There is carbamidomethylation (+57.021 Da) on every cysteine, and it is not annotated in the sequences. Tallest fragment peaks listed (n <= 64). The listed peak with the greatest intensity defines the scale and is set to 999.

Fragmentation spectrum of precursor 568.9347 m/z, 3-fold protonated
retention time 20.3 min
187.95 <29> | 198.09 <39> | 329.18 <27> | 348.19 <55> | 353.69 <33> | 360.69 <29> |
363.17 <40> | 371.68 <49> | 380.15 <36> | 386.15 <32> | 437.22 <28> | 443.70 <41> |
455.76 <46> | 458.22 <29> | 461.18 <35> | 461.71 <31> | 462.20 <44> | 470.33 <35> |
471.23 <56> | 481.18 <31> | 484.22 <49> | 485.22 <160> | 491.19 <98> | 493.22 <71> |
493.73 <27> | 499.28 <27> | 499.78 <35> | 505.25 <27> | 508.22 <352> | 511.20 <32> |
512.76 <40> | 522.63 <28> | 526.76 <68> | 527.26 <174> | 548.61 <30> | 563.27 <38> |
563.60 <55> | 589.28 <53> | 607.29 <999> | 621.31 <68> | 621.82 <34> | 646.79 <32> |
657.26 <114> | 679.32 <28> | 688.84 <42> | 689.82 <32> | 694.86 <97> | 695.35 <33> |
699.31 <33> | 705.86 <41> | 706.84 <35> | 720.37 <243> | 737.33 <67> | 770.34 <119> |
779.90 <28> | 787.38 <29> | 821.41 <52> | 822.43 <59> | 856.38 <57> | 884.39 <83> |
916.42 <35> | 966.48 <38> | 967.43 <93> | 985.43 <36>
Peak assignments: 329.18 INT internal; 348.19 y3; 360.69 y6^2; 461.18 VCNS internal; 484.22 b9-18^2; 485.22 b4; 491.19 y4-17; 493.22 b9^2; 508.22 y4; 563.27 prec-17^3; 589.28 y5-18; 607.29 y5; 657.26 b6; 720.37 y6; 770.34 b7; 821.41 y7; 884.39 b8; 967.43 b9-18; 985.43 b9
Peptide matches:
- FEAHGDINTIVCNSK [high, 90%]
Molecular formula: C72H113N21O25S
Precursor mass error: -6.7 ppm
Explained intensity: 58%
Backbone bonds with an ion: 8 of 14
Observed mass: 1703.782 Da

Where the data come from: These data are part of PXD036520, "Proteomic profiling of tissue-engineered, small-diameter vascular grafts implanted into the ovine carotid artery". The specimen is from Ovis aries. Cleavage enzyme: trypsin. For these measurements the instrument was timsTOF Pro.